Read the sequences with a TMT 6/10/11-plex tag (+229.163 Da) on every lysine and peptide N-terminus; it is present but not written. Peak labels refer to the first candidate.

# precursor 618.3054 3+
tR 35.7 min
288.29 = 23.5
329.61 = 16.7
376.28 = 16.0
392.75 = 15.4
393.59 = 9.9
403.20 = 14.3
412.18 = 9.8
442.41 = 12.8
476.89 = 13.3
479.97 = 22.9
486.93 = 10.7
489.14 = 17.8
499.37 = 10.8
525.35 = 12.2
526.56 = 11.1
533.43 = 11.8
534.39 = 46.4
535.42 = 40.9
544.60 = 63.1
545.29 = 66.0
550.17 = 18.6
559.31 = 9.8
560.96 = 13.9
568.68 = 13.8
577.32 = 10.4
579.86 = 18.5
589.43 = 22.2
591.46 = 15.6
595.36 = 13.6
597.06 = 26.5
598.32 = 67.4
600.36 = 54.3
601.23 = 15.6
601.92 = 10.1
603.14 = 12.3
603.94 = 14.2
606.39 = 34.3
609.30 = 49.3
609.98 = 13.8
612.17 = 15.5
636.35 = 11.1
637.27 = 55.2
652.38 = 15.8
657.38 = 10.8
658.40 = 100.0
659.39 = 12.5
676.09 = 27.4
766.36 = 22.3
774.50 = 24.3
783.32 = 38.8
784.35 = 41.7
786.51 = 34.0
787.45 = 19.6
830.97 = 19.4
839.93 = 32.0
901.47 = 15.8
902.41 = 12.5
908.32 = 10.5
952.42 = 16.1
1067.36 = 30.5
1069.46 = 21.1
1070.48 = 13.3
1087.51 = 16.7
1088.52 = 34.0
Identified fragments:
* 288.29 = y2
* 403.20 = y3
* 550.17 = y4
* 637.27 = y5
* 784.35 = y6
* 392.75 = y6++
* 952.42 = y8
* 476.89 = y8++
* 1067.36 = y9
* 534.39 = y9++
* 598.32 = y10++
* 545.29 = b3
* 658.40 = b4
* 786.51 = b5
* 901.47 = b6
* 479.97 = b7++
* 1069.46 = b8
* 609.30 = b9++
* 652.38 = b10++
* 783.32 = b12++
* 839.93 = b13++
* 766.36 = y6-H2O
* 774.50 = b12-H2O++
* 830.97 = b13-H2O++
* 659.39 = b4 isotope
* 787.45 = b5 isotope
* 1070.48 = b8 isotope
Peptide call: DSLLQDGE(-h2o)FSM(ox)DLR, probability 85% or DSLLQD(-h2o)GEFSM(ox)DLR, probability 5%
Same sequence; the site is what is uncertain.
Mods: dehydration on E8 and oxidation on M11
Elemental formula: C76[13C]4H126N19[15N]O28S
Calculated mass: 1851.8876 Da
Explained intensity: 56%
Backbone bonds with an ion: 11 of 13
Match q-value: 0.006
From protein: Profilin-1 (PFN1, P07737)
Protein's organism: Homo sapiens
Precursor neutral mass: 1851.894 Da
Order not shown by the fragments: D1-L3

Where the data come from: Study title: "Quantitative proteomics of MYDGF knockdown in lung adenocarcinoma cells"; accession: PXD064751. The biological material was derived from Homo sapiens. Digest: trypsin. Acquisition: CID on Orbitrap Fusion Lumos. MS2 resolution: low (0.5 m/z tolerance).